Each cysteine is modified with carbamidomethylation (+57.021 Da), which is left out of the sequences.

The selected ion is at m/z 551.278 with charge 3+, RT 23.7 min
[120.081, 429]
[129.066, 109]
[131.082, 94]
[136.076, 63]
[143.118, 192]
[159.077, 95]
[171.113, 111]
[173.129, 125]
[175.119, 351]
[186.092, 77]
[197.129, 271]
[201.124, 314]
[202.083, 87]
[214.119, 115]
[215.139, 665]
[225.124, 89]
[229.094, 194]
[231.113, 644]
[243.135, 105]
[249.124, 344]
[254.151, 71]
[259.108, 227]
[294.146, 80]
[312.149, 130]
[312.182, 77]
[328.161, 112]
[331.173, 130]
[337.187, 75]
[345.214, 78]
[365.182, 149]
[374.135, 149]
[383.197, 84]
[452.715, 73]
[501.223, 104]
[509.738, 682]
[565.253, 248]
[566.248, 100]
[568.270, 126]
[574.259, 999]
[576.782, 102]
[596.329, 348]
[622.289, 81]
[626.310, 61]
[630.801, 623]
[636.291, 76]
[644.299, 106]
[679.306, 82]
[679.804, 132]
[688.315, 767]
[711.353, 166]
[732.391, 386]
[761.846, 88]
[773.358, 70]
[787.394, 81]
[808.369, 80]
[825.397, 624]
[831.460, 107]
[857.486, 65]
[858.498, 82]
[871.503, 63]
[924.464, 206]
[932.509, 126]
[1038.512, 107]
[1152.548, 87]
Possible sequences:
- EISAVNNVNDGNLHR	0.99
Calculated monoisotopic mass: 1650.8074 Da
Share of listed intensity explained: 26%
Cleavages seen: 10 of 14
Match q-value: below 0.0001
Residues the ladder does not order: E1-I2, S3-A4, G11-L13
Identified fragments: y1 = 175.119, y2 = 312.182, y5 = 596.329, y6 = 711.353, y7 = 825.397, y8 = 924.464, y9 = 1038.512, y10 = 1152.548, y10^2 = 576.782, y11^2 = 626.310, b2 = 243.135, y7-17 = 808.369, y10-17^2 = 568.270, b2-18 = 225.124, b4-18 = 383.197, a2 = 215.139, internal VNN = 328.161

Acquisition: Enzyme: trypsin. MS2 fragmentation method: HCD.